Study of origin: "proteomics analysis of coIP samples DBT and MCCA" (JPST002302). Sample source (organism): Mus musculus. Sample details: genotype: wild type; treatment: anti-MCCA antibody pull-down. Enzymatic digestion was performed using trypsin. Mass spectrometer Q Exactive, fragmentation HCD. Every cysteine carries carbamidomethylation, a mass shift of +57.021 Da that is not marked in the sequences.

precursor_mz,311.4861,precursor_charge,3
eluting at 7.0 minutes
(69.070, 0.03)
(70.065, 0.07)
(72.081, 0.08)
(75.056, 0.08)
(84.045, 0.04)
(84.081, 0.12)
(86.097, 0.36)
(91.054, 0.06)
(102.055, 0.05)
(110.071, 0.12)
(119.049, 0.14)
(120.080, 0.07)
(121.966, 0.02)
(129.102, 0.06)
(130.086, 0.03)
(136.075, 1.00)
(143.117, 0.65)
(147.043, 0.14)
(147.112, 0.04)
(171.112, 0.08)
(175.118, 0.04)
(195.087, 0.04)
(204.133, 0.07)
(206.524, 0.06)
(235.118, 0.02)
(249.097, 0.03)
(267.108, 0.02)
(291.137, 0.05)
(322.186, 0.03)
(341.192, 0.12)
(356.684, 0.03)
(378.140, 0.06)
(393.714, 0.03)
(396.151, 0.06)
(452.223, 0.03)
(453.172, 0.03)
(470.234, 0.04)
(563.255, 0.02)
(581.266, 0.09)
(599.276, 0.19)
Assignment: YGIEEHGK
Confidence: 99%
Not ruled out: none
Formula: C41H61N11O14
Explained intensity: 79%
Bonds covered: 6 of 7
Source protein: Gap junction alpha-1 protein (Gja1, P23242)
Taxon: Mus musculus
Peak labels: 136.075 -> immonium Y | 143.117 -> int GI-CO | 86.097 -> immonium L/I | 599.276 -> y5 | 341.192 -> y3 | 84.081 -> immonium K-NH3 | 110.071 -> immonium H | 581.266 -> y5-H2O | 171.112 -> int GI | 204.133 -> y2 | 129.102 -> y1-H2O | 396.151 -> int EEH | 378.140 -> int EEH-H2O | 291.137 -> y5-H2O^2 | 102.055 -> immonium E | 470.234 -> y4 | 84.045 -> immonium E-H2O | 147.112 -> y1 | 195.087 -> int HG | 453.172 -> int EEHG | 249.097 -> int EH-H2O | 452.223 -> y4-H2O | 356.684 -> y6^2 | 130.086 -> y1-NH3 | 267.108 -> int EH